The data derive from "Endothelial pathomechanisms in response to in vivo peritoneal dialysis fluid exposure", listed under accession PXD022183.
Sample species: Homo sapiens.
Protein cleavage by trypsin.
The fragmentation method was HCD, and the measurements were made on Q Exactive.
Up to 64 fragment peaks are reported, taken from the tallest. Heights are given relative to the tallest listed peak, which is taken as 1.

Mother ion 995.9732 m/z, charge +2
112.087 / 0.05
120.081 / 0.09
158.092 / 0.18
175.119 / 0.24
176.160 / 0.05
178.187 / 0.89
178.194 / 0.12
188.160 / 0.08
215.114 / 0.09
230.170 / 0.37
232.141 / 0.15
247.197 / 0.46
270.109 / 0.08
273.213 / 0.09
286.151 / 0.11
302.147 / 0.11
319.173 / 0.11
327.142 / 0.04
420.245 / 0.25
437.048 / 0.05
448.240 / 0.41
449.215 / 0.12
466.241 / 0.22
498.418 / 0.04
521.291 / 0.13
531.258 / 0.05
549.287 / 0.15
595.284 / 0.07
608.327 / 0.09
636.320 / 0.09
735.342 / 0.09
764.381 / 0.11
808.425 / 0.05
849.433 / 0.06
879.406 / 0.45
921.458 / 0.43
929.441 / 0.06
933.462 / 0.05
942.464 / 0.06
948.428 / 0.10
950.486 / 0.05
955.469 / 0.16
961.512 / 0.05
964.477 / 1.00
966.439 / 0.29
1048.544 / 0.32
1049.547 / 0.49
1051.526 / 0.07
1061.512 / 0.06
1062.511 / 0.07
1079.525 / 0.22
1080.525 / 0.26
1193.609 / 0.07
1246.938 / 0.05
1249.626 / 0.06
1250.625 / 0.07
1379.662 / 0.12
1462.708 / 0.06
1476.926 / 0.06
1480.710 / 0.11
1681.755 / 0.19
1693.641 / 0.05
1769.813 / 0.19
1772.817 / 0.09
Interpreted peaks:
- y1 +R, 175.119
- y2 +G, 232.141
- y3 +S, 319.173
- y4 +F, 466.241
- y5 +E, 595.284
- b1 +(+229.16)-W(+31.99), 448.240
- b2 +T, 549.287
- b3 +S, 636.320
- b4 +Q, 764.381
- b5 +D, 879.406
- b6 +S, 966.439
- b7 +L, 1079.525
- b9 +LG, 1249.626
- y1-17, 158.092
- y2-17, 215.114
- y3-17, 302.147
- y4-17, 449.215
- y7-64, 735.342
- y9-64, 961.512
- y10-64, 1048.544
- b6-18, 948.428
- b7-18, 1061.512
- a1, 420.245
- a2, 521.291
- a3, 608.327
- a7, 1051.526
- immonium R-17, 112.087
- immonium F, 120.081
- cleaved tag, 230.170
- b7-18+i, 1062.511
- b7+i, 1080.525
- b9+i, 1250.625
Sequence: (+229.16)-W(+31.99)TSQDSLLGM(+15.99)EFSGR
Confidence: 0.90
Lower-ranked matches: nothing close
Modifications: a TMT 6/10/11-plex tag on the N-terminus, dioxidation on W1 and oxidation on M10 | Formula: C82[13C]4H132N21[15N]O30S | Calculated monoisotopic mass: 1989.9305 Da | Error: +0.7 ppm | Backbone bonds with an ion: 13 of 14 | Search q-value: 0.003 | Source protein: Fatty acid synthase (FASN, P49327) | Residues: 1592-1606 | Residues the ladder does not order: L8-G9